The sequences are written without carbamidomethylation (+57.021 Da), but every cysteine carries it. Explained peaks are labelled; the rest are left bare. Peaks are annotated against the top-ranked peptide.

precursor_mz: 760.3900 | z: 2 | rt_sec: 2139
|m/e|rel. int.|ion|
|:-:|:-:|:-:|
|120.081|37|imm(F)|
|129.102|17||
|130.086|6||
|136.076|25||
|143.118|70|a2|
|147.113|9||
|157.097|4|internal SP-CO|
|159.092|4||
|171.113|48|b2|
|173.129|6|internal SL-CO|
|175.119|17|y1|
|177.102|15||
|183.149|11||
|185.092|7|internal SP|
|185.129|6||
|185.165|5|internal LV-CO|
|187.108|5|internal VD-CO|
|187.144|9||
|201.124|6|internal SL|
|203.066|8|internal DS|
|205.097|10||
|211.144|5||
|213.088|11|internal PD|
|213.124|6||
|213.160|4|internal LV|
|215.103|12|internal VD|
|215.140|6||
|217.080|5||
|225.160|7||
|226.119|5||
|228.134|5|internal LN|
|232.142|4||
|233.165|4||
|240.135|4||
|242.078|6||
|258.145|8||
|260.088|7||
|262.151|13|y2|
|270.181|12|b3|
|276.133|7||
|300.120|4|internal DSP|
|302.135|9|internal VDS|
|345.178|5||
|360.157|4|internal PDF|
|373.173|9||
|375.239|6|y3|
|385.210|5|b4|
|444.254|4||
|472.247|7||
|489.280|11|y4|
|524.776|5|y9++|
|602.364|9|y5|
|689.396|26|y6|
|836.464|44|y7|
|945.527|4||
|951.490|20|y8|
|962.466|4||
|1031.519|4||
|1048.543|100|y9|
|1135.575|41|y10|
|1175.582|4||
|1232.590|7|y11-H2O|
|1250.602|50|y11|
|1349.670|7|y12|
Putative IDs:
  GLVDSPDFSLNISR - 99%
Molecular formula: C66H106N18O23
Intensity explained: 73%
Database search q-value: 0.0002

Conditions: Digested with trypsin. The instrument was Q Exactive HF, and the fragmentation method was HCD.